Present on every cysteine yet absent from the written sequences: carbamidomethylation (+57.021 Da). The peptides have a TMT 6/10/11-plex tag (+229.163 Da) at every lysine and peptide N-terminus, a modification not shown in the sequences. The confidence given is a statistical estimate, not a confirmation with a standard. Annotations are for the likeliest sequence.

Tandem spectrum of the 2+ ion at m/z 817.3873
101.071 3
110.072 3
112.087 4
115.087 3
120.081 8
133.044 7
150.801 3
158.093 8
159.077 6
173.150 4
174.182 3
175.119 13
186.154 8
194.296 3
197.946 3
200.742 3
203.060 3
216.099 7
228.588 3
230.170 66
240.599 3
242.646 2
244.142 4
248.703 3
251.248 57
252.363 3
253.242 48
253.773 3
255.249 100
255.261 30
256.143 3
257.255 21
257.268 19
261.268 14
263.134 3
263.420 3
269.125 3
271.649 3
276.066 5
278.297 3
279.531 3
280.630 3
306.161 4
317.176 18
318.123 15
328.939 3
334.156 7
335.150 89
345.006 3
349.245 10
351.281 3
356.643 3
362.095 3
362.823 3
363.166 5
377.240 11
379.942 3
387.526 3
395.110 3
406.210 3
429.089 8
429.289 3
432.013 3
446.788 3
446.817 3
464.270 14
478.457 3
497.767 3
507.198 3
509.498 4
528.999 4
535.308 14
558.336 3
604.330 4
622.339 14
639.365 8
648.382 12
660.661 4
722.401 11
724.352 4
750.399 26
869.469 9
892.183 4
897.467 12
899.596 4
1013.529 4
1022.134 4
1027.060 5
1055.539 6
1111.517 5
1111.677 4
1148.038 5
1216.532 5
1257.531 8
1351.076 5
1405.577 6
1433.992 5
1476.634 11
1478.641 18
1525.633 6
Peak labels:
y1+ +R: 175.119
y2+ +C: 335.150
y10+: 1257.531
b1+ +F: 377.240
b2+ +S: 464.270
b3+ +A: 535.308
b4+ +S: 622.339
b5+ +Q: 750.399
b6+ +F: 897.467
y1-NH3+: 158.093
y2-NH3+: 318.123
b4-H2O+: 604.330
a1+: 349.245
a5+: 722.401
a6+: 869.469
int(SQF): 363.166
imm. Q: 101.071
imm. R-NH3: 112.087
imm. F: 120.081
imm. C(cam): 133.044
whole tag: 230.170
Putative peptide: FSASQFWTDCR
Posterior probability: 99%
Competing matches: none close
Modifications: only the fixed ones
Calculated mass: 1632.7558 Da
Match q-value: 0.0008
Source protein: long-chain-fatty-acid--CoA ligase (A0A3Q2E6S1)
Protein positions: 303-313
Protein's organism: Cyprinodon variegatus
Observed mass: 1632.760 Da

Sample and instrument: Taxonomy: Cyprinodon variegatus. Sample conditions: run type: fraction series; material: liver; sex: male; TMT mix: 5 ethinyl estradiol 100 ng/L pools and 5 solvent control (DMSO) pools; time: 7 days exposure. Enzymatic digestion was performed using trypsin. Data were collected on LTQ Orbitrap Elite.